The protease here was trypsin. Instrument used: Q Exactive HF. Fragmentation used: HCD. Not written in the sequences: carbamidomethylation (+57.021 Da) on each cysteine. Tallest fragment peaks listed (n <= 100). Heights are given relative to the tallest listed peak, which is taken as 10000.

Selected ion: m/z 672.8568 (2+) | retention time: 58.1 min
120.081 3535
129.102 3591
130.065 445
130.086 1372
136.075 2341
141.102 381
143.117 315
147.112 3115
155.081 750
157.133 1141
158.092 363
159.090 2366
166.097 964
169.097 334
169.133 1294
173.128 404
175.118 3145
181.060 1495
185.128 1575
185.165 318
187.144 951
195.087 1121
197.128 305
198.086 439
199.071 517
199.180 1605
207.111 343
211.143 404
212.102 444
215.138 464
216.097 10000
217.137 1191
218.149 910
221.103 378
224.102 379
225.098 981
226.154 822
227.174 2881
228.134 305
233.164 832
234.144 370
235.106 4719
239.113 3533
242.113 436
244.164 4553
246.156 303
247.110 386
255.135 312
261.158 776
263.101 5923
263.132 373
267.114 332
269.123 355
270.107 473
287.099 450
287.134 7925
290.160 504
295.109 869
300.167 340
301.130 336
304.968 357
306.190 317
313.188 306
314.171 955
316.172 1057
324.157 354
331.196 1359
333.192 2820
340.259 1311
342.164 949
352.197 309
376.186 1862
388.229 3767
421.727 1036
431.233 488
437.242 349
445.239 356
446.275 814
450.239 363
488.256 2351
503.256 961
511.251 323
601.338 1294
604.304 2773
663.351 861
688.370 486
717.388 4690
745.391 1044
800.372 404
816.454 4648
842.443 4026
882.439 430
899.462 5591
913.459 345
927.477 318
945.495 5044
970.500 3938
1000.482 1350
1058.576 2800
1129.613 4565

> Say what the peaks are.
- y1 +R, 175.12
- y2 +A, 246.16
- y4 +AA, 388.23
- y5 +D, 503.26
- y6 +T, 604.30
- y7 +L, 717.39
- y8 +V, 816.45
- y9 +E, 945.50
- y10 +L, 1058.58
- y11 +A, 1129.61
- b2 +SQ, 216.10
- b3 +A, 287.13
- y1-NH3, 158.09
- y3-NH3, 300.17
- y9-H2O, 927.48
- b2-H2O, 198.09
- b2-NH3, 199.07
- b3-H2O, 269.12
- b3-NH3, 270.11
- b5-H2O, 511.25
- int. QAL, 313.19
- int. ALE, 314.17

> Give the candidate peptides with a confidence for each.
SQALEVLTDAAAR, very strong, 99%

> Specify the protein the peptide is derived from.
DnaJ homolog subfamily C member 17 (Dnajc17, Q91WT4), residues 57 to 69.

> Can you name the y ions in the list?
y1, y2, y4, y5, y6, y7, y8, y9, y10 and y11.

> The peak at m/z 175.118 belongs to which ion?
The peak at m/z 175.118 is assigned to y1, which represents the last residue (R), charge 1+.